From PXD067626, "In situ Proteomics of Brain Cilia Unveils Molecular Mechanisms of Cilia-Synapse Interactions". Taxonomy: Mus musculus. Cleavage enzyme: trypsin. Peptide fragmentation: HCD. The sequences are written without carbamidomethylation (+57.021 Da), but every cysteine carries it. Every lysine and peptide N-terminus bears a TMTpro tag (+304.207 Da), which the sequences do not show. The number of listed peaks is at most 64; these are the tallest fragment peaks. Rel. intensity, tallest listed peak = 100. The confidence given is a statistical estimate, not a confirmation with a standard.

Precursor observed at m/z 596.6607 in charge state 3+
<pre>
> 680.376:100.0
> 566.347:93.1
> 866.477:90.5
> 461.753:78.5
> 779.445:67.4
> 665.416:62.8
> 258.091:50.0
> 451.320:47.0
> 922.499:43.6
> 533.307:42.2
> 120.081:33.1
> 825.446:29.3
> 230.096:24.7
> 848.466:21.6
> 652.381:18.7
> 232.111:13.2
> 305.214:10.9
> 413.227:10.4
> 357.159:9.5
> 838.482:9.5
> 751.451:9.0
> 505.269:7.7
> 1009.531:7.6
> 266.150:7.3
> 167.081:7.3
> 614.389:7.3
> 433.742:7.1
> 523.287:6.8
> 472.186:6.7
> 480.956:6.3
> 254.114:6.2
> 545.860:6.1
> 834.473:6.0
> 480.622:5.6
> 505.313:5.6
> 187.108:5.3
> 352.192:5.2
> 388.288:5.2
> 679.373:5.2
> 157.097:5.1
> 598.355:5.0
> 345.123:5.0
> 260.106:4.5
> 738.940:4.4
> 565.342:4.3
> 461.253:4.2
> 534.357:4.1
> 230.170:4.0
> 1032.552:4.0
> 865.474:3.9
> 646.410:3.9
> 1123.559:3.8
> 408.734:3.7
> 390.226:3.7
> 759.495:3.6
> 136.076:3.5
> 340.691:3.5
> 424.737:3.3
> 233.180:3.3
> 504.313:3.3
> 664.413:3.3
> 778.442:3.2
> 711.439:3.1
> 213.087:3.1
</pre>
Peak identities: y1 451.320, y2 566.347, y3 665.416, y4 825.446, y4++ 413.227, y5 922.499, y5++ 461.753, y6 1009.531, y6++ 505.269, b2 533.307, b3 680.376, b4 779.445, b5 866.477, b7 1123.559, b5-H2O 848.466, a2 505.313, a3 652.381, a4 751.451, a5 838.482, internal-VS 187.108, internal-PC-CO 230.096, internal-CV-CO 232.111, internal-PC 258.091, internal-CV 260.106, internal-SPC 345.123, internal-PCV 357.159, internal-PCVD 472.186, imm F 120.081, whole tag 305.214
Match: PMFVSPCVDK
Probability: 99%
Formula: C68[13C]14H132N14[15N]4O21S2 | Mass error: -0.2 ppm | Share of listed intensity explained: 85% | Bond coverage: 8 of 9 | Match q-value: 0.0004 | Source protein: Spliceosome associated factor 3, U4/U6 recycling protein (Sart3, Q9JLI8) | Protein positions: 774-783 | Protein's organism: Mus musculus | Neutral mass: 1786.960 Da | Order taken from the database: P1-M2